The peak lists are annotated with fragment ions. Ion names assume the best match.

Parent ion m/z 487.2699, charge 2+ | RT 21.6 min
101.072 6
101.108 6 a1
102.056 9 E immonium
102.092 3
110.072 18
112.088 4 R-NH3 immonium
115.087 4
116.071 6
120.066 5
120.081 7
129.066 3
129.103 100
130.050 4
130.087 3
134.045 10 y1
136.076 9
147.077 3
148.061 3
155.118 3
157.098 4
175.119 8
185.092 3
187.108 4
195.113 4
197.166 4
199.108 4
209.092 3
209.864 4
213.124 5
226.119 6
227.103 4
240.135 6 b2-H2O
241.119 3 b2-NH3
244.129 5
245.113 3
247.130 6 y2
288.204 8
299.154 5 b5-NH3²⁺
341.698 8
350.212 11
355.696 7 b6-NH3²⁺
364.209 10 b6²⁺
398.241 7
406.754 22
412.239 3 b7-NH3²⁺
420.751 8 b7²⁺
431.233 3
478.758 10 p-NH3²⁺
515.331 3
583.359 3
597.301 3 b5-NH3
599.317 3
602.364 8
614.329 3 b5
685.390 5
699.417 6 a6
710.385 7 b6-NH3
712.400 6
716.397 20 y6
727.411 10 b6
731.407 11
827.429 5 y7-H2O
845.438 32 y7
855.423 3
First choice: KEARELLD
Confidence: 0.99
Not ruled out: none found
PTMs: none
Calculated mass: 972.5240 Da
Share of listed intensity explained: 34%
Bonds covered: 5 of 7
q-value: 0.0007
Order not shown by the fragments: A3-E5

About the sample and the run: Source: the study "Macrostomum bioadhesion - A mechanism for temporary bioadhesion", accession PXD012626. This one is from Macrostomum lignano. Digestion of the proteins employed Lys-N. Instrument used: Q Exactive. Fragmentation used: HCD.